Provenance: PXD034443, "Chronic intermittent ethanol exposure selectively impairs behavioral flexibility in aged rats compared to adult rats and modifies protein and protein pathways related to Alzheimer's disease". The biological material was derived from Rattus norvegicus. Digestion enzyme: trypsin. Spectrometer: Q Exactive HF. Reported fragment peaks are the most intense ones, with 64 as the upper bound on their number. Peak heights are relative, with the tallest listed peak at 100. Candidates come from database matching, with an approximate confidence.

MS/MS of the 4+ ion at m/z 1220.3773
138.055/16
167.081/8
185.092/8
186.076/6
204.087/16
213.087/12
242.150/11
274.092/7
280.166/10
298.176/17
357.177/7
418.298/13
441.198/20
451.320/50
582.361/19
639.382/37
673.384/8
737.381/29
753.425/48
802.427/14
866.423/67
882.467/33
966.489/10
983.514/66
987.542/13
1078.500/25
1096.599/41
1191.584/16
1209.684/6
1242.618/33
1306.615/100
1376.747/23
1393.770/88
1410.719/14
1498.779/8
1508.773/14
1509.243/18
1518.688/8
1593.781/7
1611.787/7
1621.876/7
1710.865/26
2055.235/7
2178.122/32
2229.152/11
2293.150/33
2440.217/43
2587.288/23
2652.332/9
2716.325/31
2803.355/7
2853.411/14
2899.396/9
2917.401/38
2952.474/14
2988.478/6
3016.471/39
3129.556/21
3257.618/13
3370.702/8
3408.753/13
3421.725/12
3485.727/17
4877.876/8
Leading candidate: (tmtpro)-LM(ox)GDEPDLDPDINK(tmtpro)DFFESNVLQLDPSLLTENGMK(tmtpro)
Confidence in the match: confident, 99%
PTMs: a TMTpro tag on the N-terminus, oxidation on M2, a TMTpro tag on K14 and a TMTpro tag on K35; Elemental formula: C196[13C]21H344N44[15N]6O71S2; Bonds covered: 27 of 34; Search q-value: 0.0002; Neutral mass: 4877.480 Da; Residues whose order the peaks leave open: M2-D4, P6-D7, P10-D11, I12-K14, P26-S27
Peak labels:
- 167.081: internal PS-H2O
- 185.092: internal PS
- 213.087: internal PD
- 242.150: internal LQ
- 280.166: internal PSL-H2O
- 298.176: internal PSL
- 357.177: internal QLD
- 418.298: b1
- 441.198: internal PDLD
- 451.320: y1
- 582.361: y2
- 639.382: y3
- 673.384: b4-CH4SO
- 737.381: b4
- 753.425: y4
- 802.427: b5-CH4SO
- 866.423: b5
- 882.467: y5
- 966.489: y6-NH3
- 983.514: y6
- 987.542: internal PDINK(tmtpro)D
- 1078.500: b7
- 1096.599: y7
- 1191.584: b8
- 1209.684: y8
- 1242.618: b9-CH4SO
- 1306.615: b9
- 1376.747: y10-NH3
- 1393.770: y10
- 1518.688: b11
- 1621.876: y12
- 2178.122: b14
- 2229.152: b15-CH4SO
- 2293.150: b15
- 2440.217: b16
- 2587.288: b17
- 2652.332: b18-CH4SO
- 2716.325: b18
- 2803.355: b19
- 2853.411: b20-CH4SO
- 2899.396: b20-H2O
- 2917.401: b20
- 2952.474: b21-CH4SO
- 2988.478: a21
- 3016.471: b21
- 3129.556: b22
- 3257.618: b23
- 3370.702: b24
- 3421.725: b25-CH4SO
- 3485.727: b25